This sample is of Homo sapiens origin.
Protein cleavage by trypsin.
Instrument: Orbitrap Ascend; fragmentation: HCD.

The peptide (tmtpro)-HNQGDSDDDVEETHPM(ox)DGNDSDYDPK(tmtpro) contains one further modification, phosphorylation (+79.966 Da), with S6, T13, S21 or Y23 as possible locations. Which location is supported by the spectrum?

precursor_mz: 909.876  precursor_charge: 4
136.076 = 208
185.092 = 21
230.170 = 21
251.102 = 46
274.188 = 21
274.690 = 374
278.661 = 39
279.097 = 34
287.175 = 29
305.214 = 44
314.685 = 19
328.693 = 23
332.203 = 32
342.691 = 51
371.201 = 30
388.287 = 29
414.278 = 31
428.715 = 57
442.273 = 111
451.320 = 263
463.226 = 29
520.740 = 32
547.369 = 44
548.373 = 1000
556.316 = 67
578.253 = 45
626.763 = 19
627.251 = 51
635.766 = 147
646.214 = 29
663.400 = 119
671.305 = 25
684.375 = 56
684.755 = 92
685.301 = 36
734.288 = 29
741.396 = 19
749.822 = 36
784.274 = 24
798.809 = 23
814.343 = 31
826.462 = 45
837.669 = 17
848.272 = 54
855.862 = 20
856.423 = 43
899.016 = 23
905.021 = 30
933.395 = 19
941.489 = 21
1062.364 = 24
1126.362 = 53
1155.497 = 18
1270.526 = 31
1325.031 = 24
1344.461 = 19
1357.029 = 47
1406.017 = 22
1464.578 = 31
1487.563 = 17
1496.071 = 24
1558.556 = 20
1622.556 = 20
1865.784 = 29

The site is S6, that is, (tmtpro)-HNQGDS(ph)DDDVEETHPM(ox)DGNDSDYDPK(tmtpro). S6 accounts for b9++ at 684.755, b10++ at 734.288 and b11++ at 798.809, which T13 cannot do. Checked against b9++ at 684.755, b10++ at 734.288 and b11++ at 798.809: S6 fits, no fit for S21. Placement on S6 fits b9++ at 684.755, b10++ at 734.288 and y4 at 826.462; placement on Y23 does not.

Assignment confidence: confident, 99%
Fragment ions: 451.320 = y1, 548.373 = y2, 274.690 = y2++, 663.400 = y3, 332.203 = y3++, 826.462 = y4, 941.489 = y5, 442.273 = b1, 556.316 = b2, 278.661 = b2++, 684.375 = b3, 342.691 = b3++, 741.396 = b4, 371.201 = b4++, 856.423 = b5, 428.715 = b5++, 684.755 = b9++, 734.288 = b10++, 798.809 = b11++, 1406.017 = b22++, 463.226 = b6-H3PO4++, 520.740 = b7-H3PO4++, 1155.497 = b8-H3PO4, 578.253 = b8-H3PO4++, 1270.526 = b9-H3PO4, 635.766 = b9-H3PO4++, 685.301 = b10-H3PO4++, 749.822 = b11-H3PO4++, 814.343 = b12-H3PO4++, 1865.784 = b14-H3PO4, 933.395 = b14-H3PO4++, 1357.029 = b22-H3PO4++, 1496.071 = b24-H3PO4++, 414.278 = a1, 251.102 = internal-DY-CO, 279.097 = internal-DY, 646.214 = internal-PM(ox)DGND, 136.076 = immonium Y, 305.214 = whole tag